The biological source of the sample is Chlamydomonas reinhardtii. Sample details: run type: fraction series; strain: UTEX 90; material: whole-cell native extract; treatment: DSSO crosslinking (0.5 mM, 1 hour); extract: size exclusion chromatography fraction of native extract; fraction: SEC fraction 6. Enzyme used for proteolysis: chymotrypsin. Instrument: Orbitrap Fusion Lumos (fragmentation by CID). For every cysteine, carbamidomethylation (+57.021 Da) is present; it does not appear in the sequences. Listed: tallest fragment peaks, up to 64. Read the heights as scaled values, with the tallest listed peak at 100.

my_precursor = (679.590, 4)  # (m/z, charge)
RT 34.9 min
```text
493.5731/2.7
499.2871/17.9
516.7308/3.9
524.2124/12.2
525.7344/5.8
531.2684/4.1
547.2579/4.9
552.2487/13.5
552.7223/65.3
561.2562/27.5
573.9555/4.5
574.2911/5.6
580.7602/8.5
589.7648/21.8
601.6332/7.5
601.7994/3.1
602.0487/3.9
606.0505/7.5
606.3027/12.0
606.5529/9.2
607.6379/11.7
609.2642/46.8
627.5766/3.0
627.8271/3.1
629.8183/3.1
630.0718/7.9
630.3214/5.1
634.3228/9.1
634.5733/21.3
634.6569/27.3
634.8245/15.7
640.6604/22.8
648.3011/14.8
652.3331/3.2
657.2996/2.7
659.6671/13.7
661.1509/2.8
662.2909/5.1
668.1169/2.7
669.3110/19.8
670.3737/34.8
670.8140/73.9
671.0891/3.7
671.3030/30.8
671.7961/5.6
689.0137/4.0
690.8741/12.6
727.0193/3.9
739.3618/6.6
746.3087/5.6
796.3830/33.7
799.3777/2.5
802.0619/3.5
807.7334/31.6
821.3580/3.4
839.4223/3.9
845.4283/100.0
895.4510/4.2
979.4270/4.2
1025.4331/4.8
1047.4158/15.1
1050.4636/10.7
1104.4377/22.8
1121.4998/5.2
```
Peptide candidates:
1. VRSADGDEGGRHQLIGATVGSDNKLY | 90%
Formula: C113H183N37O41
Intensity explained: 28%
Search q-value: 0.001
Source protein: Oxygen-evolving enhancer protein 2, chloroplastic (PSBP, P11471)
Taxon: Chlamydomonas reinhardtii
Neutral mass: 2714.331 Da
Residues whose order the peaks leave open: V1-L14, G16-A17, N23-K24
Labelled peaks: 493.5731 -> b14(3+), 531.2684 -> b15(3+), 573.9555 -> b17(3+), 574.2911 -> b17(3+) M+1, 607.6379 -> b18(3+), 634.3228 -> y5-H2O, 640.6604 -> b19(3+), 652.3331 -> y5, 659.6671 -> b20(3+), 727.0193 -> b22(3+), 739.3618 -> y6, 796.3830 -> y7, 807.7334 -> b24(3+), 845.4283 -> b25(3+), 895.4510 -> y8